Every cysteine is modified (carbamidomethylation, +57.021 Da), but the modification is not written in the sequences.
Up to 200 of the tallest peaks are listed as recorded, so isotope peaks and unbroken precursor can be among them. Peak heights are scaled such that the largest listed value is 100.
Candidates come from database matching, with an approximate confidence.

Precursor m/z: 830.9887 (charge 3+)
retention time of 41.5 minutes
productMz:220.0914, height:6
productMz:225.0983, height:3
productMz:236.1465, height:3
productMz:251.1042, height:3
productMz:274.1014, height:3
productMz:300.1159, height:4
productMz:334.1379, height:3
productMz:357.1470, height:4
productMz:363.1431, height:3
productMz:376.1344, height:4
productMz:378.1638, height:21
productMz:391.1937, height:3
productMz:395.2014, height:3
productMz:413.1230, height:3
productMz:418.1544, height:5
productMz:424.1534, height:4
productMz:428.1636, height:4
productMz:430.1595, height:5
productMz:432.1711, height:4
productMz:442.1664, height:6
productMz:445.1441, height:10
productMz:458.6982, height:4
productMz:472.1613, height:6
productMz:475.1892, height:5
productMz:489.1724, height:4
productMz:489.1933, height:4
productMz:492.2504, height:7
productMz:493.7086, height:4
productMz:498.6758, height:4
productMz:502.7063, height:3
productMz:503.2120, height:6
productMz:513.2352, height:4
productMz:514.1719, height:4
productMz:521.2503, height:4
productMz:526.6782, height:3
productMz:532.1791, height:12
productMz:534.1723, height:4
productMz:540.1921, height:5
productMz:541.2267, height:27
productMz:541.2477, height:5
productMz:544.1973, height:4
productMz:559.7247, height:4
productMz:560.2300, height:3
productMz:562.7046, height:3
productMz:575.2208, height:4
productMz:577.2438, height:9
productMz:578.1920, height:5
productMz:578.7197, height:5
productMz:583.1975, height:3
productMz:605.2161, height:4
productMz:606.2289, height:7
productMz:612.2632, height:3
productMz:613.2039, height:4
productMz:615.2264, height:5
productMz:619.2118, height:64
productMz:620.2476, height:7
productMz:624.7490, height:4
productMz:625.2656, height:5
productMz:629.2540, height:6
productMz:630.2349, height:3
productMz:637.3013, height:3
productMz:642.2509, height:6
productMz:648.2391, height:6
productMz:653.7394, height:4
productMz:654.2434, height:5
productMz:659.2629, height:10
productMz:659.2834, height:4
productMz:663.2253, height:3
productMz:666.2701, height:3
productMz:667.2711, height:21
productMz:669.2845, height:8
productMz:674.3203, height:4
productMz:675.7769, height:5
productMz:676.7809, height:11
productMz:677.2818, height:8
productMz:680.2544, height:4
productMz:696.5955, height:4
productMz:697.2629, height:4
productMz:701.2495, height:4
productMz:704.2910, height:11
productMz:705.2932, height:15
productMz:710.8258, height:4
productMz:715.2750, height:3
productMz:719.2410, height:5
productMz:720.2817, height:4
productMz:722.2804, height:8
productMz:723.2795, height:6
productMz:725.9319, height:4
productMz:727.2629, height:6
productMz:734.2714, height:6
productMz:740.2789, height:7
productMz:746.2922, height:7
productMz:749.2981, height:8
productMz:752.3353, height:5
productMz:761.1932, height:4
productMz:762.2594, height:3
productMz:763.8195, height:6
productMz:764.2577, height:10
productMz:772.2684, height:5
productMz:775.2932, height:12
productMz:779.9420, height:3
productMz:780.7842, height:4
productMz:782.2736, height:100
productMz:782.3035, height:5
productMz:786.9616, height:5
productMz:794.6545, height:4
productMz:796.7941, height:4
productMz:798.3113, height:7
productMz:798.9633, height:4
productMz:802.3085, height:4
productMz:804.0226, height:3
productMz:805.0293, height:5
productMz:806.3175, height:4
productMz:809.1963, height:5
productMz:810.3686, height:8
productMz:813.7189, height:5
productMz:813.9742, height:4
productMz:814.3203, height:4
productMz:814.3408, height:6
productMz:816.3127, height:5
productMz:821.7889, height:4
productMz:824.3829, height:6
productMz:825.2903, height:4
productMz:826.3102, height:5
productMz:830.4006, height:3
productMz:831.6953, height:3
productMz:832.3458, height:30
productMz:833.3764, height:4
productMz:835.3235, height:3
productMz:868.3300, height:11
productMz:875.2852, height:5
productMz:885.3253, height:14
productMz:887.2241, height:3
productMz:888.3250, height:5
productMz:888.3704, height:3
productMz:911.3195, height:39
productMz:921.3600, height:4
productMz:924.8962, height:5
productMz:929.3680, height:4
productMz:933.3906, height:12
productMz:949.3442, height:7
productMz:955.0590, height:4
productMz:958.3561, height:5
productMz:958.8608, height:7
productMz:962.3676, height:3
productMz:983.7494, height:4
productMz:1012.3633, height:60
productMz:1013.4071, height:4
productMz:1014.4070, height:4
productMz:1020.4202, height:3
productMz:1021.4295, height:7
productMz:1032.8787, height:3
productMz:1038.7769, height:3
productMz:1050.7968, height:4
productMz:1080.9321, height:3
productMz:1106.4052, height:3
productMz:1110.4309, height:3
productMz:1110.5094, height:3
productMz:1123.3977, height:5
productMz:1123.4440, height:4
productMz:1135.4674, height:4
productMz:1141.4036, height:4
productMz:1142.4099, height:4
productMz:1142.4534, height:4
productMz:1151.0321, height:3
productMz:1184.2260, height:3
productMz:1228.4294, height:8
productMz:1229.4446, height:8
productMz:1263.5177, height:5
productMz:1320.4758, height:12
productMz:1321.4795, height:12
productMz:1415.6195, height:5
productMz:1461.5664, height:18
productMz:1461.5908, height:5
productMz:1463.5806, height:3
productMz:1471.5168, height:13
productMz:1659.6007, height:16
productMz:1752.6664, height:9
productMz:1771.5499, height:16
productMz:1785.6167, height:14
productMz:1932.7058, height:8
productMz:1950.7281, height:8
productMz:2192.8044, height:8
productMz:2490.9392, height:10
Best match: VYDYYQTSDQSETEYSSHCE
Confidence: firm
Also possible: none
Elemental formula: C105H143N25O44S
Mass error: +0.1 ppm
Matched intensity: 39%
Observed mass: 2489.944 Da
Identified fragments: y6 at 782.27, y5 at 619.21, y8 at 1012.36, y7 at 911.32, b4 at 541.23, b3 at 378.16, y14 at 1659.60, y15-H2O 2+ at 885.33, y12 at 1471.52, b7 at 933.39, y4 at 532.18, b5 at 704.29, prec at 2490.94, y6-H2O at 764.26, y3 at 445.14, y16 at 1950.73, y16-H2O at 1932.71, y10 at 1228.43, y12-H2O 2+ at 727.26, internal SSHC at 472.16, b6-H2O at 814.34, internal YSSH at 475.19, internal SDQS at 418.15, y9-H2O at 1123.40, b10 at 1263.52, b12-H2O at 1461.59, internal QTSD at 432.17, y14-NH3 2+ at 821.79, a4 at 513.24, y4-H2O at 514.17, y9 isotope at 1142.41, b9 at 1135.47, y9 at 1141.40, internal SH at 225.10, b8 at 1020.42, y18-NH3 2+ at 1106.41

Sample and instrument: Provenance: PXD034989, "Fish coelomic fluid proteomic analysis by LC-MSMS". Enzyme: trypsin. Spectra from timsTOF Pro.